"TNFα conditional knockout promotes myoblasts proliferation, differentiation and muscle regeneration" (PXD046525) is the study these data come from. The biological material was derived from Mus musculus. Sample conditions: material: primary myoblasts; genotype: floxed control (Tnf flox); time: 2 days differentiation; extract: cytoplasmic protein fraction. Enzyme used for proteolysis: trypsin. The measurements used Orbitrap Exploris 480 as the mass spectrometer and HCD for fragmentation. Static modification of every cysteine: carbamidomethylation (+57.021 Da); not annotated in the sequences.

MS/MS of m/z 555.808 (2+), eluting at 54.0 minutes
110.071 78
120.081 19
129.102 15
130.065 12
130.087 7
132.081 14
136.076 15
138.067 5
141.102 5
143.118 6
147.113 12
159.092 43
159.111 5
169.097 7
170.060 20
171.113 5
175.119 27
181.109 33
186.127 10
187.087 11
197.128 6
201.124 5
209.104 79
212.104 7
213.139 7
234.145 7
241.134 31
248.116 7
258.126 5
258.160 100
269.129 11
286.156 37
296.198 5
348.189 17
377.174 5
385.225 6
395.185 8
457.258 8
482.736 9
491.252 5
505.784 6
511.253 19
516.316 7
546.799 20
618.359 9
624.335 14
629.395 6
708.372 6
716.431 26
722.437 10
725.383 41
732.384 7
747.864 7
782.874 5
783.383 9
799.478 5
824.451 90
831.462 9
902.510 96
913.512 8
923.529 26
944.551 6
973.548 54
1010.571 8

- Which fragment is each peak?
  902.510 -> y7+, 209.104 -> b2+, 110.071 -> immonium H, 973.548 -> y8+, 159.092 -> immonium W, 181.109 -> a2+, 175.119 -> y1+, 716.431 -> y6+, 546.799 -> p-H2O++, 395.185 -> b3+, 516.316 -> y4+, 629.395 -> y5+, 258.126 -> AW internal, 377.174 -> b3-H2O+, 201.124 -> SI internal

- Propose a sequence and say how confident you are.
  * HAWSILLDR, probability 99%
Further peaks fit a co-eluting peptide: WVVTLYNSK, charge 2, m/z 555.30; its peaks: 147.113 -> y1+, 234.145 -> y2+, 286.156 -> b2+, 348.189 -> y3+, 385.225 -> b3+, 511.253 -> y4+, 624.335 -> y5+, 725.383 -> y6+, 824.451 -> y7+